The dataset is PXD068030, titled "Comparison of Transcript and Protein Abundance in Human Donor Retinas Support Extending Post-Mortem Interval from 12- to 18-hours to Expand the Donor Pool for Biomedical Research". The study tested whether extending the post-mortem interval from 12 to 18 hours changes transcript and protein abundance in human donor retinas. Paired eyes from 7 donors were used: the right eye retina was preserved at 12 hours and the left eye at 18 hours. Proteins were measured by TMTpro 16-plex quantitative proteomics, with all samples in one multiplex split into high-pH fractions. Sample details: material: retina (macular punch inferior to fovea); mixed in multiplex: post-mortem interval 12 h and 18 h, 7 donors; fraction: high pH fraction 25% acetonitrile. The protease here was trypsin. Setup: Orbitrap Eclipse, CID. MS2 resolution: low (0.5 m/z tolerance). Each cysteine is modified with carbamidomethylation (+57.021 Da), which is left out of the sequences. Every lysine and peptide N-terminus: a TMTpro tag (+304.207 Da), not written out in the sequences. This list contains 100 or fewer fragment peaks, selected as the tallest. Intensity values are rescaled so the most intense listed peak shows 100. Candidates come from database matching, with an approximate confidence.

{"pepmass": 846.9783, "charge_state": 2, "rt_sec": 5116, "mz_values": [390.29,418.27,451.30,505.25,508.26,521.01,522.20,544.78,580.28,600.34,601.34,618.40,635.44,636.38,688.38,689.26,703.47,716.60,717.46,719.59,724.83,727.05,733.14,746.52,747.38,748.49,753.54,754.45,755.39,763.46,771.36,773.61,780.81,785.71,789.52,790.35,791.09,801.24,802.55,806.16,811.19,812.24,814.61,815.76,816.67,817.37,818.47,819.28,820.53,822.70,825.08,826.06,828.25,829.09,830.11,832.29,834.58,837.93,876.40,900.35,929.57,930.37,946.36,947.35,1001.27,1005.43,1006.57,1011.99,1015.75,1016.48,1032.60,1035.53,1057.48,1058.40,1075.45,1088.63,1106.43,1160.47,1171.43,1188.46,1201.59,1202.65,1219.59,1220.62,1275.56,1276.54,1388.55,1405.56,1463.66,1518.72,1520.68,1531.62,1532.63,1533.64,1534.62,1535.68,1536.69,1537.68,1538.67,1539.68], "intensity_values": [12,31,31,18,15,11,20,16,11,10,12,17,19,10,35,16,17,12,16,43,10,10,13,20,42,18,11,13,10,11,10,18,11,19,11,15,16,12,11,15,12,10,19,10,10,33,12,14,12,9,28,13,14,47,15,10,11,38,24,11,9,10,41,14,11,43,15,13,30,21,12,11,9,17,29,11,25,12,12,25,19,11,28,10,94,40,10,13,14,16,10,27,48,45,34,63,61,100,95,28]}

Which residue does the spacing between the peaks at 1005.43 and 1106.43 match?
The residue matching the gap of 101.00 is threonine (T), residue mass 101.05.

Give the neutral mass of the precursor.
Take the m/z, subtract 1.00728, multiply what remains by 2, and you get 1691.942 Da.

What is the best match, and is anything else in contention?
1. LSLEEETLWLR	0.99

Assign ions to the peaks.
390.29 (a1) | 418.27 (b1) | 505.25 (b2) | 600.34 (b3-H2O) | 618.40 (b3) | 688.38 (y5) | 689.26 (y5 13C) | 747.38 (b4) | 748.49 (b4 13C) | 817.37 (y6) | 818.47 (y6 13C) | 837.93 (precursor-H2O^2) | 876.40 (b5) | 946.36 (y7) | 947.35 (y7 13C) | 1005.43 (b6) | 1006.57 (b6 13C) | 1057.48 (y8-H2O) | 1058.40 (y8-NH3) | 1075.45 (y8) | 1106.43 (b7) | 1188.46 (y9) | 1201.59 (b8-H2O) | 1202.65 (b8-H2O 13C) | 1219.59 (b8) | 1220.62 (b8 13C) | 1275.56 (y10) | 1276.54 (y10 13C) | 1518.72 (b10)